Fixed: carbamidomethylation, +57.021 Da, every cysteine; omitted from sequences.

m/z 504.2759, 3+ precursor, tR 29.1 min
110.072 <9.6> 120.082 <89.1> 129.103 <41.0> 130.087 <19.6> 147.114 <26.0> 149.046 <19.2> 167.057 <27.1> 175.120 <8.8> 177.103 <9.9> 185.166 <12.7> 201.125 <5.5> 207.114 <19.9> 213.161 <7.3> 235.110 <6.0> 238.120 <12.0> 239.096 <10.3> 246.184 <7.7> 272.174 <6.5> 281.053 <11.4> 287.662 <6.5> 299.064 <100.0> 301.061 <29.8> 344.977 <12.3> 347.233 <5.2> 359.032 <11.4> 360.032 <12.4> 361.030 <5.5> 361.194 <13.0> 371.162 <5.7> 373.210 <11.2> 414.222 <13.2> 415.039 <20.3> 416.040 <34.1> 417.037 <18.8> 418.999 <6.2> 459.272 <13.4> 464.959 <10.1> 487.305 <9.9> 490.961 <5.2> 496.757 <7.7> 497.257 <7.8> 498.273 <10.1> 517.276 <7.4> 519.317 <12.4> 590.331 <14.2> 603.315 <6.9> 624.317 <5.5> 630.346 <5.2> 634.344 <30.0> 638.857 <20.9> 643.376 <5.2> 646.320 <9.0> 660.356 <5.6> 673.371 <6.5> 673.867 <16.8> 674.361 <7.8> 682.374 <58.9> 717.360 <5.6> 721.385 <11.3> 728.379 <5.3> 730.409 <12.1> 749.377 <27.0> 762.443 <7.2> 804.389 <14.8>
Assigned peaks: imm. F (120.082), y(1)-H2O (129.103), y(1)-NH3 (130.087), y(1) (147.114), y(4)-NH3++ (201.125), a(2) (207.114), b(2) (235.110), y(2) (246.184), y(3) (347.233), y(7)-NH3++ (373.210), b(9)++ (496.757), b(9)++ isotope (497.257), p-H2O+++ (498.273), y(5) (519.317), b(12)-H2O++ (624.317), y(12)-NH3++ (630.346), y(6) (634.344), y(12)++ (638.857), y(13)-H2O++ (673.371), y(13)-NH3++ (673.867), y(13)++ (682.374), a(7) (721.385), b(7) (749.377), y(7) (762.443)
Best candidate: FSGRGPFKDTATVK [0.99]
Modifications: none
Molecular formula: C68H107N19O20
Mass error: +7.9 ppm
Share of listed intensity explained: 45%
Source protein: Cadherin-8 (CDH8, P55286)
Protein positions: 366-379
Taxon: Homo sapiens
Residues whose order the peaks leave open: G3-F7, T10-A11

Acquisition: Source organism: Homo sapiens. Digest: trypsin. The fragmentation method was HCD.